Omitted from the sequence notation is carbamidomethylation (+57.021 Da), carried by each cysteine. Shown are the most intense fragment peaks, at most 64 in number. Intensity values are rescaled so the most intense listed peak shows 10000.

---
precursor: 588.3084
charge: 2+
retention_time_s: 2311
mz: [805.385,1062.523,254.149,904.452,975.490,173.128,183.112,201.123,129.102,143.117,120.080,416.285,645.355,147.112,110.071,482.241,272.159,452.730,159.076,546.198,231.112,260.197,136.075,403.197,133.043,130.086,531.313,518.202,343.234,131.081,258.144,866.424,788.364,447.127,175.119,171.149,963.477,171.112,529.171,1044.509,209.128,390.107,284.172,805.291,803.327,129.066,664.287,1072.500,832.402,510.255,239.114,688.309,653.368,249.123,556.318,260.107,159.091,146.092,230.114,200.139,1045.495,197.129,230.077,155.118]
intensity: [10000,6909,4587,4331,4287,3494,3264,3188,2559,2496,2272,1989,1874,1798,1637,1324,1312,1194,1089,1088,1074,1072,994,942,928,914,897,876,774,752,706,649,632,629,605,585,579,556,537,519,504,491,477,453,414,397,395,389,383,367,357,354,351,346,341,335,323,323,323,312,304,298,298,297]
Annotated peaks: 147.112 -> y1, 260.197 -> y2, 416.285 -> y4, 531.313 -> y5, 645.355 -> y6, 805.385 -> y7, 403.197 -> y7^2+, 904.452 -> y8, 452.730 -> y8^2+, 975.490 -> y9, 1062.523 -> y10, 201.123 -> b2, 272.159 -> b3, 129.102 -> y1-H2O, 130.086 -> y1-NH3, 788.364 -> y7-NH3, 1044.509 -> y10-H2O, 1045.495 -> y10-NH3, 183.112 -> b2-H2O, 254.149 -> b3-H2O, 173.128 -> a2, 131.081 -> int SA-CO, 143.117 -> int AV-CO, 159.076 -> int SA, 171.112 -> int AV, 230.077 -> int ND, 258.144 -> int SAV, 260.107 -> int VC, 390.107 -> int CND, 447.127 -> int CNDG, 133.043 -> Imm-C(cam)
Ranking:
1) ISAVCNDGVLK, probability 99%
Mods: only the fixed ones
Precursor mass error: +0.5 ppm
Matched intensity: 76%
Cleavages seen: 9 of 10
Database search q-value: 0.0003
Protein match: (rape) hypothetical protein (DARMORV10_A03P05360.1, A0A816VF86)
Residues: 122-132
Species: Brassica napus
Order not fixed by the main ion series: G8-V9

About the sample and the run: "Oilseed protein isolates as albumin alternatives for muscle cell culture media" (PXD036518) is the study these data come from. The sample: organism: Brassica napus; material: rapeseed protein isolate; extract: alkaline extraction, acid precipitation, soluble at pH 7.2, ultrafiltration 3 kDa. The proteins had been digested by trypsin. Mass spectrometer: Orbitrap Exploris 480. Fragmentation method: HCD.